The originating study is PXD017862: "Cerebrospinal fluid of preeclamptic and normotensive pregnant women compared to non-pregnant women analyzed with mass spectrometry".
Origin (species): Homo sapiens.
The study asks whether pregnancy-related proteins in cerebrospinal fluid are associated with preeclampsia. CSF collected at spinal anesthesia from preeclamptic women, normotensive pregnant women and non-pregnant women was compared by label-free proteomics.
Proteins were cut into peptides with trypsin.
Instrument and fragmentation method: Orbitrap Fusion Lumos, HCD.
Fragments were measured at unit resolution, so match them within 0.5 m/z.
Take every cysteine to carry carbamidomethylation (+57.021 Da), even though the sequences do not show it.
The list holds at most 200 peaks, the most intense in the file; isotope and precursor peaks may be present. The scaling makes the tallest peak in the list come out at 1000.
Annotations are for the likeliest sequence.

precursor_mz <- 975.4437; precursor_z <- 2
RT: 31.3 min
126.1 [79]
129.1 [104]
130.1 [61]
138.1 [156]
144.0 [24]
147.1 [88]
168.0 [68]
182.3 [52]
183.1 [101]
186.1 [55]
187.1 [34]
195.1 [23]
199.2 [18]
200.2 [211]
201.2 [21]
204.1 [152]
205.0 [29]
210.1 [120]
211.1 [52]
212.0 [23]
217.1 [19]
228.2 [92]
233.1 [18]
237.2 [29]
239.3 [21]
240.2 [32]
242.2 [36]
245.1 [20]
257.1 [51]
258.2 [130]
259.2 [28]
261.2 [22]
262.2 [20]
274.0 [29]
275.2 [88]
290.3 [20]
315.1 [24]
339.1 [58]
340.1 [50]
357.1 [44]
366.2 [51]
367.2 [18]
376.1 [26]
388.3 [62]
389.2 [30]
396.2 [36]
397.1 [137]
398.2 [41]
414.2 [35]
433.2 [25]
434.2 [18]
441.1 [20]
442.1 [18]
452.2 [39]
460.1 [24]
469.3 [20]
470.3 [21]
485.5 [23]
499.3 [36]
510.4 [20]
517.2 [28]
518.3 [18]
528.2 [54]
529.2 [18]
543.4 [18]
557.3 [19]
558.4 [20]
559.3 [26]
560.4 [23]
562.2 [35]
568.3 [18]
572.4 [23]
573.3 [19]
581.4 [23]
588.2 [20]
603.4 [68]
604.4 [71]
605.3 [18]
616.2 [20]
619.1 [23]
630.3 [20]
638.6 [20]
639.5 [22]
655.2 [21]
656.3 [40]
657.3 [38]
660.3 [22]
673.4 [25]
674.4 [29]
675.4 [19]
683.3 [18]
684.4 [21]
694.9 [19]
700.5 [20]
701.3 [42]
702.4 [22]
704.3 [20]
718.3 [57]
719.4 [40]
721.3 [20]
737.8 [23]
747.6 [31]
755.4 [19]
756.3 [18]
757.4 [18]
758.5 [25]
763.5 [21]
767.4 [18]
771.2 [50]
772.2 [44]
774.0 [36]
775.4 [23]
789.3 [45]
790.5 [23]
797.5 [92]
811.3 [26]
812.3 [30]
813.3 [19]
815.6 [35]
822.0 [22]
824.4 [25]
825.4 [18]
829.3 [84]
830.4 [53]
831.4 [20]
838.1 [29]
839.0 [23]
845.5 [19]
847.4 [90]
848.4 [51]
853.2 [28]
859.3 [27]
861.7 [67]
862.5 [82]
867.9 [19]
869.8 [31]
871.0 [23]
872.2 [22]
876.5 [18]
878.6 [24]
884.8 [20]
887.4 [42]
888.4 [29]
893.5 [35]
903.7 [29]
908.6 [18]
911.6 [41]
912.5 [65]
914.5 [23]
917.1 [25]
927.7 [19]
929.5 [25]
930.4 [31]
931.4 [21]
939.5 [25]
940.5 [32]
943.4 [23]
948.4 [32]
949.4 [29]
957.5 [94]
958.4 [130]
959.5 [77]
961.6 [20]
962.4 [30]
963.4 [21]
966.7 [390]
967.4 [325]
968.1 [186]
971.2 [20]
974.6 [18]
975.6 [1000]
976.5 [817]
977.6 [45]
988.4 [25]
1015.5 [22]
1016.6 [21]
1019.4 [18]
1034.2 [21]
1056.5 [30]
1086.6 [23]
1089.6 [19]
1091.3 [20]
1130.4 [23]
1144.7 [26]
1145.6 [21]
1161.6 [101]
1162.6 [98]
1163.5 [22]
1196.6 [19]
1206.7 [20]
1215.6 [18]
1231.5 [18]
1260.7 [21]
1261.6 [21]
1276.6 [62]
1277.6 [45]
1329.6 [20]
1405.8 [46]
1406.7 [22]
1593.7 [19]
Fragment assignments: 147.1 -> y(1), 275.2 -> y(2), 388.3 -> y(3), 604.4 -> y(5), 847.4 -> y(7), 1161.6 -> y(9), 1276.6 -> y(10), 1405.8 -> y(11), 1593.7 -> y(13), 797.5 -> y(13)^2, 911.6 -> y(15)^2, 228.2 -> b(2), 357.1 -> b(3), 414.2 -> b(4), 674.4 -> b(6), 789.3 -> b(7), 1231.5 -> b(10), 129.1 -> y(1)-18, 257.1 -> y(2)-18, 258.2 -> y(2)-17, 499.3 -> y(4)-18, 210.1 -> b(2)-18, 339.1 -> b(3)-18, 396.2 -> b(4)-18, 397.1 -> b(4)-17, 528.2 -> b(5)-17, 656.3 -> b(6)-18, 771.2 -> b(7)-18, 1329.6 -> b(11)-17, 200.2 -> a(2), 829.3 -> y(7)-18 or b(14)-18^2, 957.5 -> y(8)-18 or b(8)-18, 958.4 -> b(8)-17 or y(8)-17, 966.7 -> parent-18^2, 967.4 -> parent-17^2, 398.2 -> b(4)-17 isotope, 529.2 -> b(5)-17 isotope, 605.3 -> y(5) isotope, 790.5 -> b(7) isotope, 848.4 -> y(7) isotope, 1277.6 -> y(10) isotope, 1406.7 -> y(11) isotope
Ranking:
  QVEGMEDWKQDSQ[Deamidated]LQK	85%
Mods: deamidation on Q13 | Monoisotopic mass: 1948.8837 Da | Share of listed intensity explained: 33% | Bond coverage: 13 of 15 | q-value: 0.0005 | Taxon: Homo sapiens | Residues whose order the peaks leave open: W8-K9, S12-Q13